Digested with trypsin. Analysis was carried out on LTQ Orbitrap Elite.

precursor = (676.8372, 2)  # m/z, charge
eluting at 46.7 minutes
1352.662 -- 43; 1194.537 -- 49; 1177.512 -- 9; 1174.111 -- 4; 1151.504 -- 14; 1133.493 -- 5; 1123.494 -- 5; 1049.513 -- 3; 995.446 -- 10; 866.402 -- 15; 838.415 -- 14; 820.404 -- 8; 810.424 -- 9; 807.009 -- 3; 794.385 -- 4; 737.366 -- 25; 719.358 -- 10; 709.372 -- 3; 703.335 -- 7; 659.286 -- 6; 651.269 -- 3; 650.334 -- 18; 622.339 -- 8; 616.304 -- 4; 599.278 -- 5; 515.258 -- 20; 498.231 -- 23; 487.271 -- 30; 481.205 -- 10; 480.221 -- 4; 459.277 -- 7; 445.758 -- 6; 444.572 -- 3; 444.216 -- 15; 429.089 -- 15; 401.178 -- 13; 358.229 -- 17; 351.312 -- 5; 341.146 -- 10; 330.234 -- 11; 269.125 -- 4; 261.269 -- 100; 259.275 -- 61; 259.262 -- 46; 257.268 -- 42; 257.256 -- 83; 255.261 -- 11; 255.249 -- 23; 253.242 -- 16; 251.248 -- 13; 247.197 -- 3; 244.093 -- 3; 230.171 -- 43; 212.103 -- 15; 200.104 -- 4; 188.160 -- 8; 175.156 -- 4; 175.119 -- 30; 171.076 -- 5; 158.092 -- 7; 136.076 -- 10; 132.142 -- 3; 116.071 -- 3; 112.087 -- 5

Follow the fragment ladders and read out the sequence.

Precursor m/z 676.8372, charge 2+, neutral mass 1351.660 Da.

y series, C-terminal residue first, counted from water plus a proton (19.018):
y1 175.119: +156.101 = R
y? 515.258: +340.139 = a gap, not read here
y? 616.304: +101.046 = T
y? 703.335: +87.031 = S
y? 866.402: +163.067 = Y
y? 995.446: +129.044 = E
From the end of the y ladder to the whole peptide (MH+): 357.22 = Q with the terminal +229.16

b ions: N-terminus first, starting mass one proton (1.007):
b1 358.229: +357.222 = Q with the terminal +229.16
b2 487.271: +129.042 = E
b3 650.334: +163.063 = Y
b4 737.366: +87.032 = S
b5 838.415: +101.049 = T
b7 1049.513: +211.098 = perhaps N + P (order unknown)
Step from the last b ion to MH+ less water: 285.14 = perhaps E + R, or V + W (order unknown)

Across the two ladders, b 1049.513 to the complement of y 175.119: 129.04 = E

Together the steps give [+229.1629]-QEYST<211.098>ER, with each open stretch written as its mass.

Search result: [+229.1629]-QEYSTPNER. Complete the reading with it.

- PN: calculated 211.096, observed 211.098
Whole peptide: calculated 1351.657 Da, measured 1351.660.

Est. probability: 99%
Peak labels: 112.087 (R-NH3 immonium) | 136.076 (Y immonium) | 158.092 (y(1)-NH3) | 175.119 (y(1)) | 230.171 (tag ion) | 330.234 (a(1)) | 341.146 (int(PNE)) | 358.229 (b(1)) | 401.178 (y(3)-NH3) | 459.277 (a(2)) | 487.271 (b(2)) | 498.231 (y(8)^2) | 515.258 (y(4)) | 599.278 (y(5)-NH3) | 616.304 (y(5)) | 622.339 (a(3)) | 650.334 (b(3)) | 703.335 (y(6)) | 709.372 (a(4)) | 719.358 (b(4)-H2O) | 737.366 (b(4)) | 810.424 (a(5)) | 820.404 (b(5)-H2O) | 838.415 (b(5)) | 866.402 (y(7)) | 995.446 (y(8)) | 1049.513 (b(7)) | 1352.662 (precursor)